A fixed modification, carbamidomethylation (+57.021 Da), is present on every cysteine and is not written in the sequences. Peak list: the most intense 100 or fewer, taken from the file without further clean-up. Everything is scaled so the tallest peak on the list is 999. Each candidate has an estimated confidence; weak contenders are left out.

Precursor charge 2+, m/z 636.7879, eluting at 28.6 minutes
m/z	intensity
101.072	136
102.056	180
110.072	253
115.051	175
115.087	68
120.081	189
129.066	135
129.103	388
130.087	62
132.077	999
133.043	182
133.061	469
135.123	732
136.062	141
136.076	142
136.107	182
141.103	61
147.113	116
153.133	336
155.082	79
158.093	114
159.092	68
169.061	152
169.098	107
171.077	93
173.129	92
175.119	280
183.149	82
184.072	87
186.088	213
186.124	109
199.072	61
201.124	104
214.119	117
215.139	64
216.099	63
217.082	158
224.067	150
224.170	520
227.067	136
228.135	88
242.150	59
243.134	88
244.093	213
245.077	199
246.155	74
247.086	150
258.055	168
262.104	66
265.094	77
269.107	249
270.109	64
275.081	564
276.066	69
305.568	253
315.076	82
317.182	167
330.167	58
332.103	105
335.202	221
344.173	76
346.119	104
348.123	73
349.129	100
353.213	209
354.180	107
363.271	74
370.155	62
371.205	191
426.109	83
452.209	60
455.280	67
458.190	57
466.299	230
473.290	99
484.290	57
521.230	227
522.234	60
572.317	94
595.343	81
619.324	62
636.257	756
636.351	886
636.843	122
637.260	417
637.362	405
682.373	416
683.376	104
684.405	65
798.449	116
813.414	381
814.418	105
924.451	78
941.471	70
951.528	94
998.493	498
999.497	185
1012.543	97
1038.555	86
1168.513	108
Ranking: {"NCGQMSEIEAK(+6)": "very high, 99%"}
PTMs: a heavy SILAC label on K11; Molecular formula: C43[13C]6H83N15O20S2; Monoisotopic mass: 1271.5582 Da; Explained intensity: 34%; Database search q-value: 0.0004; Organism: Mus musculus; Precursor neutral mass: 1271.561 Da; Stretches of unproven order: N1-C2
Assignments: {"153.13": "y1", "224.17": "y2", "353.21": "y3", "466.30": "y4", "595.34": "y5", "682.37": "y6", "813.41": "y7", "941.47": "y8", "998.49": "y9", "275.08": "b2", "332.10": "b3", "135.12": "y1-H2O", "136.11": "y1-NH3", "335.20": "y3-H2O", "924.45": "y8-NH3", "258.06": "b2-NH3", "315.08": "b3-NH3", "247.09": "a2", "330.17": "internal SEI", "346.12": "internal CGQ", "348.12": "internal MSE", "101.07": "imm Q", "102.06": "imm E", "133.04": "imm C(cam)", "683.38": "y6 M+1", "814.42": "y7 M+1", "999.50": "y9 M+1"}

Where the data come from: Sample species: Mus musculus. Conditions of this sample: treatment: pulsed SILAC heavy lysine diet. Digestion enzyme: trypsin. Fragmentation technique: HCD.